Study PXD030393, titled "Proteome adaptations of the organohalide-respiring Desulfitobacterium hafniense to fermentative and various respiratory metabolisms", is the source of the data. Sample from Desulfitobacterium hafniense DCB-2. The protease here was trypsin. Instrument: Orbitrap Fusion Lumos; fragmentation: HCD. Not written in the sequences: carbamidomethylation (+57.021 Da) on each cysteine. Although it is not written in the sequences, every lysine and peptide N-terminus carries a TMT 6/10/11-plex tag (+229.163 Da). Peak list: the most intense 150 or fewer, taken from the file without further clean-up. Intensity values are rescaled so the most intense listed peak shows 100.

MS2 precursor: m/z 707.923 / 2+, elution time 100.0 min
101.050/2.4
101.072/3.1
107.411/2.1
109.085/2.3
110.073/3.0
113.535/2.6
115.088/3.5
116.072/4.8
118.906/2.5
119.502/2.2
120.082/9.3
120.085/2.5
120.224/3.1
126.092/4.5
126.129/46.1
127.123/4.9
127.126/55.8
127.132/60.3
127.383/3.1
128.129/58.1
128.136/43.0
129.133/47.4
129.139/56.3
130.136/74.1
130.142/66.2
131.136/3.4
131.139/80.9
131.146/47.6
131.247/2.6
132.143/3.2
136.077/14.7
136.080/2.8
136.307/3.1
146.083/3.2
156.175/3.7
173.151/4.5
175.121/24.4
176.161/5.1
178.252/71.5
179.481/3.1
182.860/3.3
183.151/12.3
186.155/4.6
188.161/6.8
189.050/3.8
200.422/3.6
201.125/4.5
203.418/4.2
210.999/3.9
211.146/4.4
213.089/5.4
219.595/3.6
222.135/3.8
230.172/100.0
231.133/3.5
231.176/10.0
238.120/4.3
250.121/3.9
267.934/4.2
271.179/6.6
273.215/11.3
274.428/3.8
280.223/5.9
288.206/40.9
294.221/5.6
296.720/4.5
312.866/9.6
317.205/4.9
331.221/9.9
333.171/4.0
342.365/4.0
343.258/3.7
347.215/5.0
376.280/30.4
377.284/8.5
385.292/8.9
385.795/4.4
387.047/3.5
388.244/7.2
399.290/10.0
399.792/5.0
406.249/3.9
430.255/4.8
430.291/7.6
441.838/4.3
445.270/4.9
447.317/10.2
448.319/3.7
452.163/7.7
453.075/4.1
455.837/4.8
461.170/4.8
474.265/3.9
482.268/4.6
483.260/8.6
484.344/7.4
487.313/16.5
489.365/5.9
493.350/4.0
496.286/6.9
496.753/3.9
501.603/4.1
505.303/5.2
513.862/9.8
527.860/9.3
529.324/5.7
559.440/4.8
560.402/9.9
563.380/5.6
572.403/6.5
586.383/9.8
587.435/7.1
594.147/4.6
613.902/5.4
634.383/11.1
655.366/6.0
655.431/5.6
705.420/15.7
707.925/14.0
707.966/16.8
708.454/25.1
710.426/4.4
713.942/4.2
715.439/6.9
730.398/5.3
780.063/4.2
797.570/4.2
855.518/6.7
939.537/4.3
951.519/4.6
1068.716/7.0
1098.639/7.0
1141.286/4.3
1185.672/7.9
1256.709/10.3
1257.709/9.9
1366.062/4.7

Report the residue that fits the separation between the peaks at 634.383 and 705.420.
The match is alanine (A): gap 71.037, residue mass 71.037.

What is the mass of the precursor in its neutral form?
The m/z less the proton mass (1.00728), all multiplied by 2, is 1413.831 Da.

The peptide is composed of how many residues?
11 amino acid residues.

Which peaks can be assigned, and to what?
| m/z | ion |
|---|---|
| 175.121 | y1 |
| 288.206 | y2 |
| 710.426 | y6 |
| 1098.639 | y10 |
| 317.205 | b1 |
| 388.244 | b2 |
| 487.313 | b3 |
| 634.383 | b4 |
| 705.420 | b5 |
| 271.179 | y2-NH3 |
| 483.260 | y4-NH3 |
| 505.303 | y9-H2O++ |
| 707.925 | precursor++ |
| 120.082 | F immonium |
| 230.172 | tag ion |
| 126.129 | reporter ion |
| 127.123 | reporter ion |
| 127.126 | reporter ion |
| 127.132 | reporter ion |
| 128.129 | reporter ion |
| 128.136 | reporter ion |
| 129.133 | reporter ion |
| 129.139 | reporter ion |
| 130.136 | reporter ion |
| 130.142 | reporter ion |
| 131.136 | reporter ion |
| 131.139 | reporter ion |
| 131.146 | reporter ion |
| 132.143 | reporter ion iso1 |
| 231.176 | tag ion iso1 |

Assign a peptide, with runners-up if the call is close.
SAVFAPLPDLR
Assignment confidence: secure, 99%

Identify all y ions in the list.
y1, y2, y6 and y10.